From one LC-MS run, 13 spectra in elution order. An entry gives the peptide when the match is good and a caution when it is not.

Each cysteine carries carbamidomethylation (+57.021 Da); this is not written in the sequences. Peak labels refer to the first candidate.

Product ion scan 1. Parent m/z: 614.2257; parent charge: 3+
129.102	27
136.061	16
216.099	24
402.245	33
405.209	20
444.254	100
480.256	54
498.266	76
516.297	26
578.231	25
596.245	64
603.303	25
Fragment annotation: 405.21 = y5, 603.30 = y7, 578.23 = y11^2+, 216.10 = b2, 129.10 = y1-18
Matches:
#1 SQS(ph)SDTEQQS(ph)PTSGGGK, probability 35%
#2 SQSS(ph)DTEQQS(ph)PTSGGGK, probability 25%
#3 SQSSDT(ph)EQQS(ph)PTSGGGK, probability 15%
The fragments leave the site open.

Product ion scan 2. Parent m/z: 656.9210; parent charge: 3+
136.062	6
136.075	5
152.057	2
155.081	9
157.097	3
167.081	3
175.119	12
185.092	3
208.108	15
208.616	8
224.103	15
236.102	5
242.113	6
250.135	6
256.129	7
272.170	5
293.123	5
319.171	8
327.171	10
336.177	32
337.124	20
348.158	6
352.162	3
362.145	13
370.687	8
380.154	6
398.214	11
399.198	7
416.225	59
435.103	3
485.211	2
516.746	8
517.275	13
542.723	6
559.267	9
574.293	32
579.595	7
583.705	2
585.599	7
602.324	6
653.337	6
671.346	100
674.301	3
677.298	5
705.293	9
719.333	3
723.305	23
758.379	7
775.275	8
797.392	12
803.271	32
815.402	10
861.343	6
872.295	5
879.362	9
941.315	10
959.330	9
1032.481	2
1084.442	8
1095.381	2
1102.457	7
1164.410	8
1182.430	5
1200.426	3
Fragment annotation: 175.12 = y1, 319.17 = y3, 416.23 = y4, 208.62 = y4^2+, 517.28 = y5, 574.29 = y6, 671.35 = y7, 336.18 = y7^2+, 758.38 = y8, 815.40 = y9, 803.27 = b7, 398.21 = y4-18, 399.20 = y4-17, 250.14 = y5-18^2+, 653.34 = y7-18, 327.17 = y7-18^2+, 370.69 = y8-18^2+, 797.39 = y9-18, 485.21 = b5-98, 705.29 = b7-98, 872.30 = b8-18, 959.33 = b9-98, 1200.43 = b12-98, 775.28 = a7, 155.08 = internal PG, 157.10 = internal SP-28, 167.08 = internal SP-18, 185.09 = internal SP, 224.10 = internal PGS-18, 242.11 = internal PGS, 256.13 = internal PGT, 136.08 = Y immonium
Matches:
#1 SGDRS(ph)GYSS(ph)PGSPGTPGSR, probability 30%
#2 S(ph)GDRSGYSS(ph)PGSPGTPGSR, probability 20%
#3 SGDRS(ph)GYS(ph)SPGSPGTPGSR, probability 15%
#4 S(ph)GDRSGYS(ph)SPGSPGTPGSR, probability 15%
The fragments leave the site open.

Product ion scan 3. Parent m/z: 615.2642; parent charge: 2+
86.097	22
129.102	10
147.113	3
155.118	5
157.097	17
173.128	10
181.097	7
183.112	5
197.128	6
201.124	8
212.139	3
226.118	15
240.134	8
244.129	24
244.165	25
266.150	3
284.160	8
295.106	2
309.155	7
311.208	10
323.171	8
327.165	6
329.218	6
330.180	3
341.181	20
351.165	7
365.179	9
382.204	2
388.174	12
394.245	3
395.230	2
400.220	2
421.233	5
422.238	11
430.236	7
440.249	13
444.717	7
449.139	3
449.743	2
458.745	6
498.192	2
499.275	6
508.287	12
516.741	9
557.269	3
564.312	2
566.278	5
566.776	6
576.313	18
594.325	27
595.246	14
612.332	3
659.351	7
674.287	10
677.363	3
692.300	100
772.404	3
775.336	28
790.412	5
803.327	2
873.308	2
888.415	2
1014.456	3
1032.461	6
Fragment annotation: 147.11 = y1, 244.17 = y2, 498.19 = y4, 595.25 = y5, 692.30 = y6, 873.31 = y7, 157.10 = b2, 244.13 = b3, 400.22 = y4-98, 594.33 = y6-98, 674.29 = y6-18, 775.34 = y7-98, 388.17 = y7-98^2+, 888.42 = y8-98, 444.72 = y8-98^2+, 1032.46 = y10-98, 516.74 = y10-98^2+, 226.12 = b3-18, 440.25 = b5-98, 129.10 = a2, 566.28 = p-98^2+, 173.13 = internal SL-28, 183.11 = internal SL-18, 201.12 = internal SL, 295.11 = internal LT(ph), 449.14 = internal PPSS(ph), 86.10 = L/I immonium, 566.78 = p-98^2+ iso1
Matches:
#1 VGSLT(ph)PPSS(ph)PK, probability 80%
#2 VGSLT(ph)PPS(ph)SPK, probability 15%
The fragments leave the site open.

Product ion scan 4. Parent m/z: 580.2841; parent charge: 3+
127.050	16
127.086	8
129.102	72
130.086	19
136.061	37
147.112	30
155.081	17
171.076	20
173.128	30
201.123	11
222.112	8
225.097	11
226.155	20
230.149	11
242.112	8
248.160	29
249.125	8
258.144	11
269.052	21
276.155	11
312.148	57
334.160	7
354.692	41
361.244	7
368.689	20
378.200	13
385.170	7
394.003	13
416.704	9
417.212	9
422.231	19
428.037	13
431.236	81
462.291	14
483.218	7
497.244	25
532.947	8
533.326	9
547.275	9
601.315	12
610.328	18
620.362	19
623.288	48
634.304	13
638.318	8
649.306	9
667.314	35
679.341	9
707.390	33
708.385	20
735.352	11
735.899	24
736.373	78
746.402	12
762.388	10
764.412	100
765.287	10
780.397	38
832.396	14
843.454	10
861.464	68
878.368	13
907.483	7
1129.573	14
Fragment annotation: 147.11 = y1, 248.16 = y2, 361.24 = y3, 462.29 = y4, 533.33 = y5, 620.36 = y6, 707.39 = y7, 764.41 = y8, 861.46 = y9, 431.24 = y9^2+, 735.90 = y15^2+, 269.05 = b2, 765.29 = b7, 878.37 = b8, 129.10 = y1-18, 130.09 = y1-17, 230.15 = y2-18, 746.40 = y8-18, 843.45 = y9-18, 422.23 = y9-18^2+, 171.08 = b2-98, 667.31 = b7-98, 334.16 = b7-98^2+, 780.40 = b8-98, 127.09 = internal PG-28, 155.08 = internal PG, 242.11 = internal PGS, 497.24 = internal PGRAD, 610.33 = internal PGRADL
Matches:
#1 TS(ph)PGRADLPGSSATLTK, probability 90%
#2 T(ph)SPGRADLPGSSATLTK, probability 10%
The fragments leave the site open.
Modified residues: phosphorylation on S2

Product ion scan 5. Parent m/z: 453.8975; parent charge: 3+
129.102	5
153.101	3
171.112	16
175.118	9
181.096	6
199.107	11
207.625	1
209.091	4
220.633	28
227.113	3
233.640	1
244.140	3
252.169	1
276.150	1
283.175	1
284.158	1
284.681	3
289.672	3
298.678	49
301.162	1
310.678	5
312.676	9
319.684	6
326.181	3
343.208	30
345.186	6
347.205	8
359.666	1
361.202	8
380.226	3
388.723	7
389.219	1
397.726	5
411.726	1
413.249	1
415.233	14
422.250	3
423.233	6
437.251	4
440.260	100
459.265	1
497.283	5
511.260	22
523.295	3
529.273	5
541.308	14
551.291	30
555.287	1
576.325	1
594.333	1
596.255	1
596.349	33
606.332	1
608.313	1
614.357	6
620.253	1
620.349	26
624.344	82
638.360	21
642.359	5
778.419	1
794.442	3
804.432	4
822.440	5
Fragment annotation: 175.12 = y1, 343.21 = y3, 440.26 = y4, 220.63 = y4^2+, 541.31 = y5, 638.36 = y6, 319.68 = y6^2+, 244.14 = b2, 345.19 = b3, 326.18 = y3-17, 422.25 = y4-18, 423.23 = y4-17, 523.30 = y5-18, 620.35 = y6-18, 310.68 = y6-18^2+, 459.27 = y9-98^2+, 227.11 = b2-17, 511.26 = b5-98, 624.34 = b6-98, 312.68 = b6-98^2+, 361.20 = b7-98^2+, 822.44 = b8-98, 411.73 = b8-98^2+, 171.11 = internal TP-28, 181.10 = internal TP-18, 199.11 = internal TP
Matches:
#1 SRTPS(ph)LPTPPAR, probability 98%
Modified residues: phosphorylation on S5

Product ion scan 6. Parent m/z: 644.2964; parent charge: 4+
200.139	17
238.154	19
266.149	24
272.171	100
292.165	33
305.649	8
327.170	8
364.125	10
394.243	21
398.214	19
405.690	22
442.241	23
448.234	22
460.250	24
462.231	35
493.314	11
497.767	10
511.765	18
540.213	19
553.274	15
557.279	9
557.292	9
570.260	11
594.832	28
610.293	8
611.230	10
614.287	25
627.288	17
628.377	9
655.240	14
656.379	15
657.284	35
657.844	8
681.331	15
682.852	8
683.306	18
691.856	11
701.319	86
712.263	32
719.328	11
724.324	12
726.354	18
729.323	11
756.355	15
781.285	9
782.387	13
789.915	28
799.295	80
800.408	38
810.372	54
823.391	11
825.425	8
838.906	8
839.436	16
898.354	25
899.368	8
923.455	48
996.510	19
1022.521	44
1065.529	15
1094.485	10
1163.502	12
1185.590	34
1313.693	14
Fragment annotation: 272.17 = y2, 540.21 = y4, 655.24 = y5, 712.26 = y6, 799.30 = y7, 898.35 = y8, 1094.49 = y10, 200.14 = b2, 553.27 = b5, 610.29 = b6, 305.65 = b6^2+, 681.33 = b7, 810.37 = b8, 405.69 = b8^2+, 923.46 = b9, 462.23 = b9^2+, 1022.52 = b10, 511.77 = b10^2+, 1185.59 = b11, 1313.69 = b12, 838.91 = b15^2+, 442.24 = y4-98, 614.29 = y6-98, 701.32 = y7-98, 781.29 = y7-18, 996.51 = y10-98, 1163.50 = y11-98, 691.86 = b13-98^2+, 789.92 = b15-98^2+, 292.17 = internal YK, 364.13 = internal S(ph)PV
Matches:
#1 AKTDHGAEIVYKS(ph)PVVSGDTS(ph)PR, probability 90%
#2 AKTDHGAEIVYKS(ph)PVVSGDT(ph)SPR, probability 5%
The fragments leave the site open.
Modified residues: phosphorylation on S13 and phosphorylation on S21

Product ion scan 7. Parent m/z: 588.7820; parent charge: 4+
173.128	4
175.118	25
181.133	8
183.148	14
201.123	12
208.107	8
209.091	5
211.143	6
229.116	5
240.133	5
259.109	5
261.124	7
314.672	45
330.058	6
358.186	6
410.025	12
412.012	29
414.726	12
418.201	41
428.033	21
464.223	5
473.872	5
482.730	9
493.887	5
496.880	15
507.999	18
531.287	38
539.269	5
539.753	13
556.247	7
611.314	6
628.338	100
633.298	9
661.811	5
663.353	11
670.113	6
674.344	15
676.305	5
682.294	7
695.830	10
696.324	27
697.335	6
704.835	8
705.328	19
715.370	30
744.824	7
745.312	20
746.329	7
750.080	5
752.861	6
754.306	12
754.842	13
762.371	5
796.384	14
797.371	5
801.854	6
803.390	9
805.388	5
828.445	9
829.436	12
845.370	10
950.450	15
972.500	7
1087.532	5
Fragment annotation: 175.12 = y1, 418.20 = y3, 531.29 = y4, 628.34 = y5, 314.67 = y5^2+, 715.37 = y6, 358.19 = y6^2+, 828.45 = y7, 414.73 = y7^2+, 972.50 = y9, 1087.53 = y10, 704.84 = y13^2+, 633.30 = b11^2+, 611.31 = y5-17, 695.83 = y13-18^2+, 696.32 = y13-17^2+, 208.11 = b2-18, 209.09 = b2-17, 663.35 = b6-17, 556.25 = b10-17^2+, 682.29 = b12-17^2+, 754.31 = b14-17^2+, 173.13 = internal SL-28, 183.15 = internal PL-28, 201.12 = internal SL, 211.14 = internal PL
Matches:
#1 QPGLRQPS(ph)PSHDGSLSPLQDR, probability 60%
#2 QPGLRQPSPS(ph)HDGSLSPLQDR, probability 30%
The fragments leave the site open.

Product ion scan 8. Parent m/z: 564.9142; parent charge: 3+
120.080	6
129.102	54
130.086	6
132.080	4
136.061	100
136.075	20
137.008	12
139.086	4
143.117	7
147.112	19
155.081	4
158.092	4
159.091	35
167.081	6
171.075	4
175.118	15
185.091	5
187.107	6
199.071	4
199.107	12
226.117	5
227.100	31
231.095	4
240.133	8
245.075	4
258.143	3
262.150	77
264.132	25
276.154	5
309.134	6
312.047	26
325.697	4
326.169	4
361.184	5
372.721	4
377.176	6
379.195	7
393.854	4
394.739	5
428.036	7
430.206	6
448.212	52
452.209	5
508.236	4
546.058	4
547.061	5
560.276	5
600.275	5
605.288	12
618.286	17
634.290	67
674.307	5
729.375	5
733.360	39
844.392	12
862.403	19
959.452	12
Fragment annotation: 175.12 = y1, 262.15 = y2, 377.18 = y3, 448.21 = y4, 634.29 = y5, 733.36 = y6, 862.40 = y7, 959.45 = y8, 158.09 = y1-17, 430.21 = y4-18, 309.13 = y5-17^2+, 844.39 = y7-18, 171.08 = b2-18, 452.21 = b5-98, 167.08 = internal PS-18, 185.09 = internal PS, 199.11 = internal PE-28, 227.10 = internal PE, 326.17 = internal PEV, 379.20 = internal PPPS, 508.24 = internal PPSPE, 605.29 = internal PPPSPE, 159.09 = W immonium
Matches:
#1 STS(ph)PPPSPEVWADSR, probability 45%
#2 S(ph)TSPPPSPEVWADSR, probability 20%
#3 STSPPPS(ph)PEVWADSR, probability 15%
#4 ST(ph)SPPPSPEVWADSR, probability 15%
The fragments leave the site open.

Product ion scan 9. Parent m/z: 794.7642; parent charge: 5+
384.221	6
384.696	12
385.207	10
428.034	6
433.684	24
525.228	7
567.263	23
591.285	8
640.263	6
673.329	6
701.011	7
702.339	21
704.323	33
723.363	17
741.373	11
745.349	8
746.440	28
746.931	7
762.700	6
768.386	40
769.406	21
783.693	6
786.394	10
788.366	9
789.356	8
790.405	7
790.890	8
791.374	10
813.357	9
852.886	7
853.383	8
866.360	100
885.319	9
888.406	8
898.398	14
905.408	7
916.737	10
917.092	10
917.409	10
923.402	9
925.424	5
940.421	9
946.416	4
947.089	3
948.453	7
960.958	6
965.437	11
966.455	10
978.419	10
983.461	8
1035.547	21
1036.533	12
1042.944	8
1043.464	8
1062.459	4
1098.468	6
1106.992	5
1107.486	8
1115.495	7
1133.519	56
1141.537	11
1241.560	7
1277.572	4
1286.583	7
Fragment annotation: 640.26 = y6, 866.36 = y8, 433.68 = y8^2+, 965.44 = y9, 1133.52 = y11, 567.26 = y11^2+, 591.29 = b5, 983.46 = b9, 704.32 = b13^2+, 788.37 = b15^2+, 852.89 = b16^2+, 888.41 = b17^2+, 783.69 = b23^3+, 946.42 = b29^3+, 384.22 = y4-98, 768.39 = y8-98, 384.70 = y8-98^2+, 1035.55 = y11-98, 1115.50 = y11-18, 853.38 = b16^2+ iso1
Matches:
#1 HEPVQPSAHHSAEPAEAGKAETSEGSGSAPAVPEASAS(ph)PK, probability 85%
#2 HEPVQPSAHHSAEPAEAGKAETSEGSGSAPAVPEAS(ph)ASPK, probability 5%
The fragments leave the site open.
Modified residues: phosphorylation on S38

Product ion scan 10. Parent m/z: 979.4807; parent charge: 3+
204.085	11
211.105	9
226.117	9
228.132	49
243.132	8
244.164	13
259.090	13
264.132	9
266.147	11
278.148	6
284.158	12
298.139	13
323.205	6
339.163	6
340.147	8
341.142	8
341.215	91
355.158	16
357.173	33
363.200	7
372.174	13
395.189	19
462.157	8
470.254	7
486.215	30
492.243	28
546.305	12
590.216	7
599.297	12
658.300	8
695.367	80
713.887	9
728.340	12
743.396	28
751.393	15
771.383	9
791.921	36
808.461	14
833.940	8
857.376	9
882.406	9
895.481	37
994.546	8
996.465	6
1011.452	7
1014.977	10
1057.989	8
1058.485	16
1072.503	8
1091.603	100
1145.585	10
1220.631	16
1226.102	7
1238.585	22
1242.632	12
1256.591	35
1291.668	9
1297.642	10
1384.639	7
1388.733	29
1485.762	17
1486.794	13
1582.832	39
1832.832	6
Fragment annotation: 244.16 = y2, 341.22 = y3, 470.25 = y4, 695.37 = y6, 808.46 = y7, 895.48 = y8, 994.55 = y9, 1091.60 = y10, 546.31 = y10^2+, 1220.63 = y11, 1291.67 = y12, 1388.73 = y13, 1485.76 = y14, 743.40 = y14^2+, 1582.83 = y15, 791.92 = y15^2+, 1226.10 = y22^2+, 228.13 = b2, 357.17 = b3, 486.22 = b4, 599.30 = b5, 728.34 = b6, 857.38 = b7, 323.21 = y3-18, 833.94 = y16-17^2+, 211.11 = b2-17, 339.16 = b3-18, 340.15 = b3-17, 1256.59 = b11-98, 226.12 = internal PQ, 243.13 = internal LE, 259.09 = internal EE, 266.15 = internal PPA, 284.16 = internal PVS, 298.14 = internal PAE, 355.16 = internal PQE, 363.20 = internal PPPA, 372.17 = internal LEE, 395.19 = internal PPAE, 492.24 = internal PPPAE
Matches:
#1 NLEELEEKS(ph)TTPPPAEPVSLPQEPPK, probability 40%
#2 NLEELEEKSTT(ph)PPPAEPVSLPQEPPK, probability 30%
#3 NLEELEEKST(ph)TPPPAEPVSLPQEPPK, probability 30%
The fragments leave the site open.

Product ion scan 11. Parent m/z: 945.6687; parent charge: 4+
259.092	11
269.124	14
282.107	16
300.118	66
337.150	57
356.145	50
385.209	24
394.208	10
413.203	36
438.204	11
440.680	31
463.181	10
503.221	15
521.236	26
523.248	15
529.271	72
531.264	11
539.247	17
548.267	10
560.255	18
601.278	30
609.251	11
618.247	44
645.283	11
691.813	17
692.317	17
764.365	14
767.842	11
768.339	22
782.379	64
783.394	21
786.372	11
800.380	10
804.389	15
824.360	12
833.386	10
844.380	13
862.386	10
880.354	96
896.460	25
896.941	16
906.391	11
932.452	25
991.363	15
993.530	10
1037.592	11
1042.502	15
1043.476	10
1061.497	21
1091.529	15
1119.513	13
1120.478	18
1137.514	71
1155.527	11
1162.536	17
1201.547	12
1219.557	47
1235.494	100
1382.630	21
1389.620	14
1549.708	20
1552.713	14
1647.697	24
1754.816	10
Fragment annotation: 529.27 = y4, 880.35 = y7, 440.68 = y7^2+, 1235.49 = y10, 618.25 = y10^2+, 1647.70 = y14, 824.36 = y14^2+, 539.25 = b5, 804.39 = b8, 932.45 = b9, 1061.50 = b10, 1162.54 = b11, 1219.56 = b12, 1382.63 = b13, 1754.82 = b17, 782.38 = y7-98, 1137.51 = y10-98, 609.25 = y10-18^2+, 1549.71 = y14-98, 337.15 = b3-18, 521.24 = b5-18, 786.37 = b8-18, 1043.48 = b10-18, 1201.55 = b12-18, 1552.71 = b15-18, 259.09 = internal EE, 282.11 = internal PSD-18, 300.12 = internal PSD, 356.15 = internal PEE, 394.21 = internal PPAQ, 413.20 = internal PSDL, 463.18 = internal YPSD, 523.25 = internal PPAQE
Matches:
#1 EPQPSPPAQETGYSTLAQSYPSDLPEEPSS(ph)PQER, probability 75%
#2 EPQPSPPAQETGYSTLAQSYPSDLPEEPS(ph)SPQER, probability 15%
The fragments leave the site open.

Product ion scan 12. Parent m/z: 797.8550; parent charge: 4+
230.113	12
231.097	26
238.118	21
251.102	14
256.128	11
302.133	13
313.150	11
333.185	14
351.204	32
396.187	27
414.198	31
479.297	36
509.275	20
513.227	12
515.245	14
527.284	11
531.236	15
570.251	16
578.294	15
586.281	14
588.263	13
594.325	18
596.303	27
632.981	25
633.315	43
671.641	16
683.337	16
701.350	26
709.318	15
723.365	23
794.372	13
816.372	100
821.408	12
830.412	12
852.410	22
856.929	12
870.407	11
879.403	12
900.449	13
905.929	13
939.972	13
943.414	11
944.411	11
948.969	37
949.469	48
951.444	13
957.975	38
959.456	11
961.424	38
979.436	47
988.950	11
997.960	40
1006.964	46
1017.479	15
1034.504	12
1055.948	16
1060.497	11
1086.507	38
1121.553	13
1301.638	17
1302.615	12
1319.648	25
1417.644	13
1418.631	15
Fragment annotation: 351.20 = y3, 479.30 = y4, 594.33 = y5, 723.37 = y6, 852.41 = y7, 1417.64 = y12, 709.32 = y12^2+, 1055.95 = y19^2+, 231.10 = b2, 302.13 = b3, 531.24 = b5, 588.26 = b6, 701.35 = b7, 816.37 = b8, 979.44 = b9, 1034.50 = y9-98, 1121.55 = y10-98, 1319.65 = y12-98, 879.40 = y16-98^2+, 1006.96 = y19-98^2+, 513.23 = b5-18, 570.25 = b6-18, 683.34 = b7-18, 961.42 = b9-18, 1060.50 = b10-18, 951.44 = a9, 230.11 = internal TQ, 238.12 = internal PSA-18, 256.13 = internal PSA, 313.15 = internal PSAG, 414.20 = internal QGLD, 527.28 = internal PSAGTI
Matches:
#1 TEATQGLDYVPSAGTIS(ph)PTSS(ph)LEEDKGFK, probability 60%
#2 TEATQGLDYVPSAGT(ph)ISPTSS(ph)LEEDKGFK, probability 15%
#3 TEATQGLDYVPSAGTIS(ph)PTS(ph)SLEEDKGFK, probability 15%
The fragments leave the site open.

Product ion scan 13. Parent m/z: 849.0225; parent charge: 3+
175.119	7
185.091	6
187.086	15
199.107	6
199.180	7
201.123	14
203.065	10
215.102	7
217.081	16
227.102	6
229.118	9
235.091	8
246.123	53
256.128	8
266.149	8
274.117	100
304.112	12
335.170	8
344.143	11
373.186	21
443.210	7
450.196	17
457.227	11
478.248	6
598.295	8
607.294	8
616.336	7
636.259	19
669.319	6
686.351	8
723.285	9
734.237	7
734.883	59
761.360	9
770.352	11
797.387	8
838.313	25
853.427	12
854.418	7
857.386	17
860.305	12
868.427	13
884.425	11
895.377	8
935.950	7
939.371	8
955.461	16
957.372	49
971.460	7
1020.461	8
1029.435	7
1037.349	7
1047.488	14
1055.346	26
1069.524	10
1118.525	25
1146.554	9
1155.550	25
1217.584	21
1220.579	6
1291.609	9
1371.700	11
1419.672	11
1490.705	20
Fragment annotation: 235.09 = y2, 1055.35 = y10, 274.12 = b2, 373.19 = b3, 1220.58 = b10, 1291.61 = b11, 1419.67 = b12, 1490.71 = b13, 217.08 = y2-18, 304.11 = y3-18, 957.37 = y10-98, 1037.35 = y10-18, 246.12 = a2, 266.15 = internal APP, 450.20 = internal YSAQ, 598.30 = internal PLHYS
Matches:
#1 SWVYSPLHYSAQAPPAS(ph)DGESDT, probability 80%
#2 SWVYSPLHYSAQAPPASDGES(ph)DT, probability 5%
The fragments leave the site open.

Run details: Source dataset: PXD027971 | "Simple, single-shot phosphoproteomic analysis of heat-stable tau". The study's record names Macaca mulatta and Rattus norvegicus. The study develops an antibody-free, single-shot LC-MS/MS method to profile phosphorylation across the whole heat-stable tau protein, first in young versus aged rat frontal cortex and then in rhesus macaque prefrontal cortex. Macaques of different ages, young (<18 years) and aged (>18 years), including an aged animal with known low tau phosphorylation, were analysed. Each sample was run as total lysate and after TiO2 phosphopeptide enrichment, using either DTT or TCEP reduction. Heat-stable (boiled, high salt, beta-mercaptoethanol) brain lysate; DTT or TCEP reduction, iodoacetamide alkylation, trypsin digestion, C18 desalting; total or TiO2-enriched phosphopeptides; nanoAcquity C18 140 min gradient, Q Exactive Plus, top-20 DDA HCD. Sample conditions: material: dorsolateral prefrontal cortex; time: 15.5 years of age; age group: young; extract: heat-stable fraction, TiO2 phosphopeptide enrichment. Peptides were produced with trypsin as the protease.